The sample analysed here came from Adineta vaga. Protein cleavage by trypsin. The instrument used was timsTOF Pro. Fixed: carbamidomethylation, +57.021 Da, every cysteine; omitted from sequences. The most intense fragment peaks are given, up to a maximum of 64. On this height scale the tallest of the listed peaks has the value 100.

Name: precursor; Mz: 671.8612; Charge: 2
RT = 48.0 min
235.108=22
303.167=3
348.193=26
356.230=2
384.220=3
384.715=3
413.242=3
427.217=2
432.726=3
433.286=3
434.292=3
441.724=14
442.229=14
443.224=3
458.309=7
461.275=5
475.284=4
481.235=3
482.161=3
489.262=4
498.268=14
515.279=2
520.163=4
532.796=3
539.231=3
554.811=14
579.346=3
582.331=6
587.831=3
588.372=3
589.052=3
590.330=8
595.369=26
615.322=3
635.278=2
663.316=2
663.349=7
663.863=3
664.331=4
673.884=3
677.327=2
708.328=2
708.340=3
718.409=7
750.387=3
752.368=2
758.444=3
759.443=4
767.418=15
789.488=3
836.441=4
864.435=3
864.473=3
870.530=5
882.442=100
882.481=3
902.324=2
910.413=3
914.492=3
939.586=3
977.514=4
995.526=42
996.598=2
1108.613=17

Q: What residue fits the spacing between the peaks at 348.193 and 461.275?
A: The two peaks differ by 113.082; this matches leucine or isoleucine (L/I), residue mass 113.084.

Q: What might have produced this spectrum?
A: {"YALIN(deam)GDHGIIR": "99%"}

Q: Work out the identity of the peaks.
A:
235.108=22 [b2+]
303.167=3 [n/a]
348.193=26 [b3+]
356.230=2 [n/a]
384.220=3 [n/a]
384.715=3 [n/a]
413.242=3 [internal-ALIN(deam)]
427.217=2 [n/a]
432.726=3 [n/a]
433.286=3 [n/a]
434.292=3 [n/a]
441.724=14 [y8++]
442.229=14 [y8++ isotope]
443.224=3 [n/a]
458.309=7 [y4+]
461.275=5 [b4+]
475.284=4 [n/a]
481.235=3 [n/a]
482.161=3 [n/a]
489.262=4 [y9-H2O++]
498.268=14 [y9++]
515.279=2 [n/a]
520.163=4 [n/a]
532.796=3 [n/a]
539.231=3 [n/a]
554.811=14 [y10++]
579.346=3 [n/a]
582.331=6 [n/a]
587.831=3 [n/a]
588.372=3 [n/a]
589.052=3 [n/a]
590.330=8 [y11++]
595.369=26 [y5+]
615.322=3 [b6-H2O+]
635.278=2 [n/a]
663.316=2 [n/a]
663.349=7 [precursor-NH3++]
663.863=3 [n/a]
664.331=4 [n/a]
673.884=3 [n/a]
677.327=2 [n/a]
708.328=2 [n/a]
708.340=3 [n/a]
718.409=7 [n/a]
750.387=3 [y7-NH3+]
752.368=2 [n/a]
758.444=3 [n/a]
759.443=4 [n/a]
767.418=15 [y7+]
789.488=3 [n/a]
836.441=4 [n/a]
864.435=3 [y8-H2O+]
864.473=3 [n/a]
870.530=5 [n/a]
882.442=100 [y8+]
882.481=3 [n/a]
902.324=2 [n/a]
910.413=3 [n/a]
914.492=3 [n/a]
939.586=3 [n/a]
977.514=4 [y9-H2O+]
995.526=42 [y9+]
996.598=2 [n/a]
1108.613=17 [y10+]

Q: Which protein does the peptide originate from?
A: Coatomer subunit alpha (XAT740_LOCUS15964, A0A814KRY4, Adineta ricciae), residues 560 to 571; the same sequence is also encoded elsewhere (other genes: 18).

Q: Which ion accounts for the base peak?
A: Peak m/z 882.442 -> y8+: the last 8 residues (NGDHGIIR), charge 1+.

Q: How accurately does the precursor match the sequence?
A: Against the calculated m/z of 671.8593, the error is +2.8 ppm.

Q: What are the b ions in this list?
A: b2, b3 and b4.